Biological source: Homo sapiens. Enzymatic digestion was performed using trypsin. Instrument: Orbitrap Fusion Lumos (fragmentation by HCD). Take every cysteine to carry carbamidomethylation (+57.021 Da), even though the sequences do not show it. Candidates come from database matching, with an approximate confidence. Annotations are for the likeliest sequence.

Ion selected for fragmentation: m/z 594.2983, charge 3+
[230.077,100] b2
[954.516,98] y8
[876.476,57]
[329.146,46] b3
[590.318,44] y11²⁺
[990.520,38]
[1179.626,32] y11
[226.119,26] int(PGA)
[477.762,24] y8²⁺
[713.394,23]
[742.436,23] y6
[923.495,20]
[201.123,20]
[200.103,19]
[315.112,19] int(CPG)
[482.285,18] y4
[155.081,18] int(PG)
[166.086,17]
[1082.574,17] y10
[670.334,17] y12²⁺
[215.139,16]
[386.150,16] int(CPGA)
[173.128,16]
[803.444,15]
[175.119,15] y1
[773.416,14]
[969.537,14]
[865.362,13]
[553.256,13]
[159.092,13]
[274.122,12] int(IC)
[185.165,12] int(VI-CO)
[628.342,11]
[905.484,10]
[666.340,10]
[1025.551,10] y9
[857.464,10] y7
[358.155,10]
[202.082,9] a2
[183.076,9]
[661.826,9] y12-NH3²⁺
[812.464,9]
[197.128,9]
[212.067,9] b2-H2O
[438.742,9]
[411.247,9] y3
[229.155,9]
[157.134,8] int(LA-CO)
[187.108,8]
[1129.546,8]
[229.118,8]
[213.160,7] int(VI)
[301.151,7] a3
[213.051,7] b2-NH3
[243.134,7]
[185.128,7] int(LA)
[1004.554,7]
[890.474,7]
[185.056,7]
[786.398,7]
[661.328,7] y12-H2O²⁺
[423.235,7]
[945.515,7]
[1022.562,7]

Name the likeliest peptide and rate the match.
DNVICPGAPDFLAHVR, probability 99%

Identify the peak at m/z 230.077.
m/z 230.077 is assigned as b2, that is, the first 2 residues (DN), charge 1+.

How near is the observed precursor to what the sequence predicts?
By calculation the m/z is 594.2982, which means an error of +0.2 ppm.

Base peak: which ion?
The signal at m/z 230.077 corresponds to b2, namely the first 2 residues (DN), charge 1+.

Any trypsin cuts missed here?
None were missed.